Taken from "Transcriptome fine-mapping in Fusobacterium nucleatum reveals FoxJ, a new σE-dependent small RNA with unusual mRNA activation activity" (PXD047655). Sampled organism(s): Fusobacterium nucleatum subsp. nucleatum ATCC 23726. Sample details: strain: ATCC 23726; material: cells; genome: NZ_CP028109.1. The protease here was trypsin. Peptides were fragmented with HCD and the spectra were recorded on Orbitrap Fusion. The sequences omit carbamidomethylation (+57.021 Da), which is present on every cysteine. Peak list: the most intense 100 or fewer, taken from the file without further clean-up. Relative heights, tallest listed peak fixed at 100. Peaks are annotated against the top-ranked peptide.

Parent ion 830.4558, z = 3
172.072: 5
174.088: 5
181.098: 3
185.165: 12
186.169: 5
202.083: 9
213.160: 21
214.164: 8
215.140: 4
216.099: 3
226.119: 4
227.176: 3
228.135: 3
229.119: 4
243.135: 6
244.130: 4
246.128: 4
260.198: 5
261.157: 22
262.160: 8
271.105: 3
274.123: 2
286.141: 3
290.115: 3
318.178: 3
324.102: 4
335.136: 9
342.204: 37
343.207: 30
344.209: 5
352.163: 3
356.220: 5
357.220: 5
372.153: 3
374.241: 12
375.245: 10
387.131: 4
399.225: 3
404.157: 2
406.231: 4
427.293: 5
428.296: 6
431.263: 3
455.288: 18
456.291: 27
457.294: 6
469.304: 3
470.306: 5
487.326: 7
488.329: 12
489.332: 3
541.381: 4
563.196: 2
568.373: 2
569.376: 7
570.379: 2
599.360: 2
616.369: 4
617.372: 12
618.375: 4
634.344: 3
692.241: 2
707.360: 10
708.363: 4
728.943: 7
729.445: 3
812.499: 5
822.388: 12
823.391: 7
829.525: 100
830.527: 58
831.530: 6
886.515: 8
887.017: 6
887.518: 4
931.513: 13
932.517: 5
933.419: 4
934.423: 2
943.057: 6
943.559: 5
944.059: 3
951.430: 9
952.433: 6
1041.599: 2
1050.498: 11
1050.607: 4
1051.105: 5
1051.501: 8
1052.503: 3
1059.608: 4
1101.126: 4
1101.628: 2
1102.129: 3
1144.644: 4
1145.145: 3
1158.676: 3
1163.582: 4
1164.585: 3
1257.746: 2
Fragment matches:
174.09,a2
202.08,b2
271.11,b3-H2O
372.15,b4-H2O
406.23,y4
634.34,y6
728.94,y14^2
729.45,y14^2 iso1
886.52,y17^2
887.02,y17^2 iso1
887.52,y17^2 iso2
931.51,y9
932.52,y9 iso1
943.06,y18^2
943.56,y18^2 iso1
944.06,y18^2 iso2
1041.60,y10-H2O
1050.61,y20^2
1051.11,y20^2 iso1
1059.61,y10
1101.13,y21^2
1101.63,y21^2 iso1
1102.13,y21^2 iso2
1144.64,y22^2
1145.15,y22^2 iso1
1158.68,y11
1257.75,y12
Peptide call: NSSTSQITVDGK[Methyl]VVKPTVVETSAK - fairly confident
Precursor error: +2.9 ppm
Matched intensity: 16%
Bond coverage: 12 of 23
Source protein: Autotransporter domain-containing protein (HMPREF0397_1414, D5RDX9)
Location: 1853-1876
Precursor neutral mass: 2488.346 Da
Order not fixed by the main ion series: N1-S2, S5-Q6, T8-D10, G11-K12, P16-V18, V19-E20, T21-K24